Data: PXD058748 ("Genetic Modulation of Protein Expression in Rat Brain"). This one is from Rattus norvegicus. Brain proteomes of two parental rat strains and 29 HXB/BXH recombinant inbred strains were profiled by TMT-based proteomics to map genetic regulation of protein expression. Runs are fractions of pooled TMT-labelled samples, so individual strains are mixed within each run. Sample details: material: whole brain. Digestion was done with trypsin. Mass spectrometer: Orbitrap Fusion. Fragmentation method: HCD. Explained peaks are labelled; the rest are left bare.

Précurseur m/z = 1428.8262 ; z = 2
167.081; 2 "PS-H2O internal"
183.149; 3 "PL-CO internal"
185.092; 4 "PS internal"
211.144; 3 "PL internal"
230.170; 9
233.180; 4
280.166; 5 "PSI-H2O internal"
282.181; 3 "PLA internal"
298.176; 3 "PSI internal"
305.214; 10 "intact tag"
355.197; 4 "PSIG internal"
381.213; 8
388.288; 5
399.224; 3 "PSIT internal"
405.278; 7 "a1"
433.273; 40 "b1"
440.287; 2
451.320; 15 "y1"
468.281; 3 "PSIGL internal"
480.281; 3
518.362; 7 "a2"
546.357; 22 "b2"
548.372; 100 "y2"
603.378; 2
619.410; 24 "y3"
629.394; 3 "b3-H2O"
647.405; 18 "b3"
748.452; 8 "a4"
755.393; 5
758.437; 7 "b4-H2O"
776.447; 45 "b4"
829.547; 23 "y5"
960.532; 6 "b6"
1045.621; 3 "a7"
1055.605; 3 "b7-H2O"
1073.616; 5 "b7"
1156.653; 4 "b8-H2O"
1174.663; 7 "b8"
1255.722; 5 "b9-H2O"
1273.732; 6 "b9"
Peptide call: [+304.2071]-QITEPSITVPSIGLSAEPLAPK[+304.2071] - 98%
Monoisotopic mass: 2855.6505 Da
Precursor mass error: -4.4 ppm
Explained intensity: 92%
Backbone bonds with an ion: 12 of 21
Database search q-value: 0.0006
From protein: Microtubule-associated protein 2 (Map2, P15146)
Residues: 239-260
Protein's organism: Rattus norvegicus
Observed mass: 2855.638 Da
Stretches of unproven order: P5-S6, P10-E17, P18-L19